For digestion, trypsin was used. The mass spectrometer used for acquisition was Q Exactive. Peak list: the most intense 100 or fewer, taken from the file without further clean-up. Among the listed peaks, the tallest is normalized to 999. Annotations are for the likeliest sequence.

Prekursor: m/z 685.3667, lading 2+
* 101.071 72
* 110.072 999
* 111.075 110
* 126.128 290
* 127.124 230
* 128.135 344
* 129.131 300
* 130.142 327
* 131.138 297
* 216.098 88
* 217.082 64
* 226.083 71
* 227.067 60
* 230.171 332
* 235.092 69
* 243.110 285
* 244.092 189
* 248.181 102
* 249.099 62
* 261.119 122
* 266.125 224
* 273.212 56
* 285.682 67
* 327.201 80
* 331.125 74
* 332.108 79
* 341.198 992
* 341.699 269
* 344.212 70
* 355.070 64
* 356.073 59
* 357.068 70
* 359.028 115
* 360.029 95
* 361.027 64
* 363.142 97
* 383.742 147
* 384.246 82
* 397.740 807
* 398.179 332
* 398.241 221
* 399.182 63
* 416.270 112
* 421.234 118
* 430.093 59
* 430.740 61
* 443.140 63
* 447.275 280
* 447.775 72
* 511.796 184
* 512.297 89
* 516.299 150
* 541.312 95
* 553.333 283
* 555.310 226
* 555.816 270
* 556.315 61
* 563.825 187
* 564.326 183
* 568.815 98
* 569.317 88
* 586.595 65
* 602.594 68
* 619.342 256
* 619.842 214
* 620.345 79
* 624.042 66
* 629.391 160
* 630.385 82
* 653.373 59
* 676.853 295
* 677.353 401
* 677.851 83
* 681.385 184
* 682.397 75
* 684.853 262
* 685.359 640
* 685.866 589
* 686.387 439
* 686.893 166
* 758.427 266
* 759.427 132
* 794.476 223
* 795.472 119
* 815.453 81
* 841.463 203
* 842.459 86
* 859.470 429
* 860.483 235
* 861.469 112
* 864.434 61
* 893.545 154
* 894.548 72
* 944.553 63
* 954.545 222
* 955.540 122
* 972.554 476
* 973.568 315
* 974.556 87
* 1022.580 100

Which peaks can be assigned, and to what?
* 261.119 = y_2
* 398.179 = y_3
* 344.212 = b_1
* 516.299 = b_3
* 629.391 = b_4
* 758.427 = b_5
* 859.470 = b_6
* 972.554 = b_7
* 555.310 = b_8++
* 619.342 = b_9++
* 243.110 = y_2-H2O
* 244.092 = y_2-NH3
* 841.463 = b_6-H2O
* 954.545 = b_7-H2O
* 676.853 = parent-NH3++
* 101.071 = Q immonium
* 110.072 = H immonium
* 230.171 = tag ion
* 126.128 = reporter ion
* 127.124 = reporter ion
* 128.135 = reporter ion
* 129.131 = reporter ion
* 130.142 = reporter ion
* 131.138 = reporter ion
* 111.075 = H immonium isotope
* 399.182 = y_3 isotope
* 555.816 = b_8++ isotope
* 556.315 = b_8++ 2nd isotope
* 619.842 = b_9++ isotope
* 620.345 = b_9++ 2nd isotope
* 677.353 = parent-NH3++ isotope
* 677.851 = parent-NH3++ 2nd isotope
* 759.427 = b_5 isotope
* 842.459 = b_6-H2O isotope
* 955.540 = b_7-H2O isotope

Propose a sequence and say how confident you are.
1. [TMT6plex]-NTALETLHQN (confidence 0.99)

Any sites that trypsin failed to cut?
None were missed.

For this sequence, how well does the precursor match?
The calculated m/z comes out at 685.3673, for an error of -0.9 ppm.

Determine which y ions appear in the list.
y2 and y3.

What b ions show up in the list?
b1, b3, b4, b5, b6, b7, b8 and b9.